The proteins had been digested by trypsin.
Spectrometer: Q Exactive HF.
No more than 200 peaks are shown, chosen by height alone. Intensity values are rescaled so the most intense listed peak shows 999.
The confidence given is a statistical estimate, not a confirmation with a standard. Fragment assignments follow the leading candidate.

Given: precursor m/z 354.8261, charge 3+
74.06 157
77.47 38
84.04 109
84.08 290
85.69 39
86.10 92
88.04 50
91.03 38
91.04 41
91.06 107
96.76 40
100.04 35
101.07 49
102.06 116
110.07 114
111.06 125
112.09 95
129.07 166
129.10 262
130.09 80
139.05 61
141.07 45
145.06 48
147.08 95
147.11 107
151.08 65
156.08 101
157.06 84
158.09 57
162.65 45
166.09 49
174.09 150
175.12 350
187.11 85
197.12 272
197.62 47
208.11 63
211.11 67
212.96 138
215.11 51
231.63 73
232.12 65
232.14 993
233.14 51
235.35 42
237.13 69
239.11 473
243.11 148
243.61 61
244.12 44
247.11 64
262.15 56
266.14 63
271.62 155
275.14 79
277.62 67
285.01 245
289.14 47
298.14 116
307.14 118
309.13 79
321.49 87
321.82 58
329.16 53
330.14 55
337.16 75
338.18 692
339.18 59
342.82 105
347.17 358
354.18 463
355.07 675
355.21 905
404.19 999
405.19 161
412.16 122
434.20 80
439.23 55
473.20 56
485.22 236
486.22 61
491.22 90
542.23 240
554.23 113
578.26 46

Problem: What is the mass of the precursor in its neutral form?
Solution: With 1.00728 as the proton mass, (m/z − 1.00728) × 3 = 1061.456 Da.

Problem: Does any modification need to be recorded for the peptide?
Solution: Yes; oxidation on M4 and deamidation on N8.

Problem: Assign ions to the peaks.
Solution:
y1	175.12
y2	232.14
y3	347.17
y3 2+	174.09
y4	404.19
y5	491.22
b2	239.11
b3	338.18
b4	485.22
b4 2+	243.11
y1-NH3	158.09
y2-NH3	215.11
y3-H2O	329.16
y3-NH3	330.14
y5-H2O	473.20
b2-H2O 2+	111.06
b5-H2O	554.23
b5-H2O 2+	277.62
a1	74.06
SG internal	145.06
HV internal	237.13
VM[+15.9949] internal	247.11
imm. H	110.07
imm. R-NH3	112.09
y2 iso1	233.14
b4 2+ iso1	243.61
b3 iso1	339.18
y4 iso1	405.19
b4 iso1	486.22

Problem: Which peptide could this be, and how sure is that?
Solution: THVM[+15.9949]SSGN[+0.9840]GR (0.99)

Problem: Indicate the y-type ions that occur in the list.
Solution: y1, y2, y3, y4 and y5.

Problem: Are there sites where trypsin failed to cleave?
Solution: Count: 0.

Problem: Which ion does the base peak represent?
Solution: m/z 404.19 represents y4, namely the last 4 residues (GNGR), charge 1+.

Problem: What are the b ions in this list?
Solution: b2, b3 and b4.